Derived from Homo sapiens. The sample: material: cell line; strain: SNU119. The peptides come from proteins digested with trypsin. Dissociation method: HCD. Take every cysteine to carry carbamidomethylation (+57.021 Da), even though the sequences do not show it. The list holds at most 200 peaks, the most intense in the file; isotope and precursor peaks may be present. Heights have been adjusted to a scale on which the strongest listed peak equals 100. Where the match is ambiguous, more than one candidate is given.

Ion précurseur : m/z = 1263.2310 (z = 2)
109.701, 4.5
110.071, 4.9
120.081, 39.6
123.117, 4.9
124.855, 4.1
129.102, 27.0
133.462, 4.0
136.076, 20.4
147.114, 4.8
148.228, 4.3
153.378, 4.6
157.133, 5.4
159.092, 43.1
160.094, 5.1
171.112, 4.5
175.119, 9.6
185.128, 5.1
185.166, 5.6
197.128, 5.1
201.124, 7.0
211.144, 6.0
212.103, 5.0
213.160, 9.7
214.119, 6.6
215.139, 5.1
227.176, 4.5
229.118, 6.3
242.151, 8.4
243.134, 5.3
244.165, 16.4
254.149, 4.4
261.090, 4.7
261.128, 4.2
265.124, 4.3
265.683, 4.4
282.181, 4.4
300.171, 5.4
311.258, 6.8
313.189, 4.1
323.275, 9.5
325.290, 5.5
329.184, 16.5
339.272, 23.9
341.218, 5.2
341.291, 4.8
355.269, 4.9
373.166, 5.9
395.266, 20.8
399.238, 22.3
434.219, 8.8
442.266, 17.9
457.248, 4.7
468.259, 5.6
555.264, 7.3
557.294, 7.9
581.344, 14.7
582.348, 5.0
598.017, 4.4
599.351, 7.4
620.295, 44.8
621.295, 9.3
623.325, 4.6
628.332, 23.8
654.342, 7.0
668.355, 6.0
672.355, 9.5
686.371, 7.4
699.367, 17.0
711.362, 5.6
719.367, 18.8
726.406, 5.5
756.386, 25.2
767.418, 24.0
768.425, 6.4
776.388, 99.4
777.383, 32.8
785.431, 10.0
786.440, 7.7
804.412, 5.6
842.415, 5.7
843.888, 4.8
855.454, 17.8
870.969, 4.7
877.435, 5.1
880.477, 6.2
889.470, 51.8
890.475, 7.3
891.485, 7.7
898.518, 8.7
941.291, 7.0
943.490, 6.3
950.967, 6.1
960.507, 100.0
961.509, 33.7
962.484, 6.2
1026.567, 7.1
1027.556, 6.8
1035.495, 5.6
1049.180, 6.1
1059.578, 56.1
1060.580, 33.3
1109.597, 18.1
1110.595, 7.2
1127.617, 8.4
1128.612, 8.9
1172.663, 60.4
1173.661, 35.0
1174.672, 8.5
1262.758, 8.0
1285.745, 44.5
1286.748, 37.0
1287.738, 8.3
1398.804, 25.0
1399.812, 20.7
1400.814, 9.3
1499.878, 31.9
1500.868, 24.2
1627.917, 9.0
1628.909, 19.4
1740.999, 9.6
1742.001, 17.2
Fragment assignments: 157.133 is int AI-CO, 159.092 is immonium W, 160.094 is immonium W isotope, 171.112 is int VA, 175.119 is y1, 185.128 is int AI, 185.166 is a2, 197.128 is int TL-H2O, 201.124 is int SI, 213.160 is b2, 215.139 is int TL, 227.176 is int IL, 242.151 is int LQ, 300.171 is int LW, 341.218 is int VAIG, 373.166 is int WW, 399.238 is b3, 434.219 is y3, 442.266 is int SILQ, 620.295 is y4, 621.295 is y4 isotope, 654.342 is b5-H2O, 672.355 is b5, 719.367 is y5, 767.418 is b6-H2O, 768.425 is b6-H2O isotope, 776.388 is y6, 785.431 is b6, 786.440 is b6 isotope, 889.470 is y7, 890.475 is y7 isotope, 891.485 is y7 2nd isotope, 898.518 is b7, 943.490 is y8-NH3, 960.507 is y8, 961.509 is y8 isotope, 1026.567 is b8, 1059.578 is y9, 1060.580 is y9 isotope, 1109.597 is b9-H2O, 1110.595 is b9-H2O isotope, 1127.617 is b9, 1128.612 is b9 isotope, 1172.663 is y10, 1173.661 is y10 isotope, 1174.672 is y10 2nd isotope, 1285.745 is y11, 1286.748 is y11 isotope, 1398.804 is y12, 1399.812 is y12 isotope, 1400.814 is y12 2nd isotope, 1499.878 is y13, 1627.917 is y14, 1740.999 is y15, 1742.001 is y15 isotope
Sequence: VLWWSILQTLILVAIGVWQMR (high)
Formula: C123H193N29O26S | Mass error: +3.3 ppm | Matched intensity: 63% | Cleavages seen: 17 of 20 | Protein match: Transmembrane emp24 domain-containing protein 9 (TMED9, Q9BVK6) | Residues: 203-223 | Protein's organism: Homo sapiens | Observed mass: 2524.447 Da | Order not fixed by the main ion series: V1-L2, W4-S5, Q19-M20